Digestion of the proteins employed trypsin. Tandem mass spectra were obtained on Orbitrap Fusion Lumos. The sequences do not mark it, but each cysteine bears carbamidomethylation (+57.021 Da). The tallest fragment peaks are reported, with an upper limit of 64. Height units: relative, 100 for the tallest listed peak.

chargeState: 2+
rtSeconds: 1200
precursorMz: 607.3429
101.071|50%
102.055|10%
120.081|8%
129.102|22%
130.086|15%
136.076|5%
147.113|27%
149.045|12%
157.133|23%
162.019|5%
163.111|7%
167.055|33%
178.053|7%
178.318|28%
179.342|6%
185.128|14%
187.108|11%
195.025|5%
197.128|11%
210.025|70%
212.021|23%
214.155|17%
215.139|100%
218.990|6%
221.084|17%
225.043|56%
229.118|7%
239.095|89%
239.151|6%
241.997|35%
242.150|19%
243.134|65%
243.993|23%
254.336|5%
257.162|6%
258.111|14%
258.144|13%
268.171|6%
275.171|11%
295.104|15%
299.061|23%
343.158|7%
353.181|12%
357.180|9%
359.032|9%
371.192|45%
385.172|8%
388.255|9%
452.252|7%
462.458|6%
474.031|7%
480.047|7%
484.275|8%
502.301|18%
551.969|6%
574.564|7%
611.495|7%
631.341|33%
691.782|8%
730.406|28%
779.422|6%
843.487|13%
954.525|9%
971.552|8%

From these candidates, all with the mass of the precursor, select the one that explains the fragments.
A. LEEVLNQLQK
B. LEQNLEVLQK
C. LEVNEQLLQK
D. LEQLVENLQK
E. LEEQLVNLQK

The answer is D, LEQLVENLQK. Number of matched b and y ions: 5 for A, 7 for B, 5 for C, 11 for D and 6 for E.

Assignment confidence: 99%
Ion assignments: Imm-Q = 101.071, Imm-E = 102.055, y1-H2O = 129.102, y1-NH3 = 130.086, y1 = 147.113, a2 = 215.139, b2 = 243.134, y2-H2O = 257.162, y2-NH3 = 258.144, y2 = 275.171, internal VEN = 343.158, b3-H2O = 353.181, b3 = 371.192, y3 = 388.255, b4 = 484.275, y4 = 502.301, y5 = 631.341, y6 = 730.406, y7 = 843.487, y8-NH3 = 954.525, y8 = 971.552